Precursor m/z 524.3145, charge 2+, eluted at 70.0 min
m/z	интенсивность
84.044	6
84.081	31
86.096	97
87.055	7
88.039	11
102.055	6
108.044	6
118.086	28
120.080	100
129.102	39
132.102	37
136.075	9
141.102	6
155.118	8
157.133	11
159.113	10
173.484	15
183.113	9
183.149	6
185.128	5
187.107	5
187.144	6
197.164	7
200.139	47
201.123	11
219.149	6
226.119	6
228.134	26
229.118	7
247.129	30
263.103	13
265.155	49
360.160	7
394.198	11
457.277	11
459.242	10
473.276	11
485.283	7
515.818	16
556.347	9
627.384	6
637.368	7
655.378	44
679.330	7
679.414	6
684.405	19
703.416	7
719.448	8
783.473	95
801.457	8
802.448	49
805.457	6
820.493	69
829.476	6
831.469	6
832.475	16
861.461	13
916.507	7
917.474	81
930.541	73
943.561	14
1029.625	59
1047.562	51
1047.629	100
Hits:
1. NLTNKIVFV, probability 99%
Formula: C49H82N12O13
Calculated monoisotopic mass: 1046.6124 Da
Explained intensity: 44%
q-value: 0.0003
Protein: Inositol 1,4,5-trisphosphate-gated calcium channel ITPR3 (ITPR3, Q14573)
Protein's organism: Homo sapiens
Neutral mass: 1046.614 Da
Fragment annotation: 84.081 imm K-NH3, 86.096 imm L/I, 87.055 a1, 118.086 y1, 120.080 imm F, 200.139 a2, 228.134 b2, 265.155 y2, 457.277 internal LTNK, 684.405 b6, 719.448 y6, 783.473 b7, 820.493 y7, 930.541 b8
Apparently also in the isolation window: KIQEGVFDI, 2+, precursor 524.79. Ions: 132.102 y1, 247.129 y2, 394.198 y3, 655.378 b6, 679.330 y6, 802.448 b7, 917.474 b8

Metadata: Species of origin: Homo sapiens. Conditions of this sample: run type: fraction series; strain: SK-N-MC expressing HLA-A*02:01; material: cells; health: Ewing sarcoma; treatment: untreated; extract: HLA class I peptides (bb7.2 immunoprecipitation); fraction: 6. Which protease was used? None; the peptides were measured undigested. The instrument in this experiment was Orbitrap Fusion.